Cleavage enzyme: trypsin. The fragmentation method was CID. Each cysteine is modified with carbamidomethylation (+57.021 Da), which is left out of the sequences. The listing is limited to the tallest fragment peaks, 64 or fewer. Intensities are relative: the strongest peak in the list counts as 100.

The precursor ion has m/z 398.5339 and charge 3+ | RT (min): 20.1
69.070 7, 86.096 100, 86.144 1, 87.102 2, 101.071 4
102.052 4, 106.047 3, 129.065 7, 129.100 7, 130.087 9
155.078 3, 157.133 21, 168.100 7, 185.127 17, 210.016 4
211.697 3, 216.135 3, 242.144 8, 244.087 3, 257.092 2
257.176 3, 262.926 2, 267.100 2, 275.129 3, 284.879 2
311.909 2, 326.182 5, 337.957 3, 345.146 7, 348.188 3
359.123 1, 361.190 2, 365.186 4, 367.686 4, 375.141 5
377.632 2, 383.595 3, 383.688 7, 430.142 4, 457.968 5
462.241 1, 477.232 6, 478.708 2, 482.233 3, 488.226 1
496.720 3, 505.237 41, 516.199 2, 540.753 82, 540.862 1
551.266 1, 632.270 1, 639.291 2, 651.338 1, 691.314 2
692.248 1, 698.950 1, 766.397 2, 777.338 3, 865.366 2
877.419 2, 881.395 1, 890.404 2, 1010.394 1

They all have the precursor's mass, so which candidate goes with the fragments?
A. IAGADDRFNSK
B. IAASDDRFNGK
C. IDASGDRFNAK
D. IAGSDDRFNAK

Final answer: A, IAGADDRFNSK. How many b and y ions does each candidate match? 8 for A, 4 for B, 1 for C and 3 for D.

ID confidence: 99%
Labelled peaks: y(3) +NSK = 348.188, y(5) 2+ +RF = 326.182, y(6) +D = 766.397, y(6) 2+ = 383.688, y(7) +D = 881.395, y(9) 2+ +GA = 505.237, y(10) 2+ +A = 540.753, b(2) +IA = 185.127, y(1)-H2O = 129.100, y(1)-NH3 = 130.087, y(2)-H2O = 216.135, y(9)-NH3 2+ = 496.720, a(2) = 157.133, internal-AG-CO = 101.071, internal-AG = 129.065, Imm-L/I = 86.096